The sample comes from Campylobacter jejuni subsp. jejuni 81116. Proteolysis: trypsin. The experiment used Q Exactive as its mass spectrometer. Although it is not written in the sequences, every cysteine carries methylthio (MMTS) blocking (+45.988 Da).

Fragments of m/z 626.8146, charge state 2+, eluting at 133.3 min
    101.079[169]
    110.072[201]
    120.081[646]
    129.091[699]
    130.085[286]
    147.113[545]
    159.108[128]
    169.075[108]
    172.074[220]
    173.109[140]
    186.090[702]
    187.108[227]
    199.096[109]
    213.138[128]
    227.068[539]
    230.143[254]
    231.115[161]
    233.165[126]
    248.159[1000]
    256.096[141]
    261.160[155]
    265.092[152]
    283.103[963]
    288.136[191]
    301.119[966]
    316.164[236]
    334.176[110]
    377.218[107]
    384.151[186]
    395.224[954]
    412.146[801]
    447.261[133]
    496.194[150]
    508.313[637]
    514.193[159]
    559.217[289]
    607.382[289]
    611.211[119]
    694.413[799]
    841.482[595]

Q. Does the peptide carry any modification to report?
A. Reportable modification: yes; cyclisation to pyroglutamate on the N-terminus.

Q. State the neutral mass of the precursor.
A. 1251.615 Da, obtained as 2 × (m/z − 1.00728).

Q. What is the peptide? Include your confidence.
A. [-17.0265]-QDGQFSVLFTK
Match probability: 99%

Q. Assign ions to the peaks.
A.
| m/z | ion |
|---|---|
| 147.113 | y1 |
| 248.159 | y2 |
| 508.313 | y4 |
| 607.382 | y5 |
| 694.413 | y6 |
| 841.482 | y7 |
| 227.068 | b2 |
| 412.146 | b4 |
| 559.217 | b5 |
| 130.085 | y1-NH3 |
| 377.218 | y3-H2O |
| 256.096 | a3 |
| 384.151 | a4 |
| 187.108 | int SV |
| 233.165 | int LF-CO |
| 261.160 | int LF |
| 316.164 | int FSV-H2O |
| 334.176 | int FSV |
| 447.261 | int FSVL |
| 120.081 | F immonium |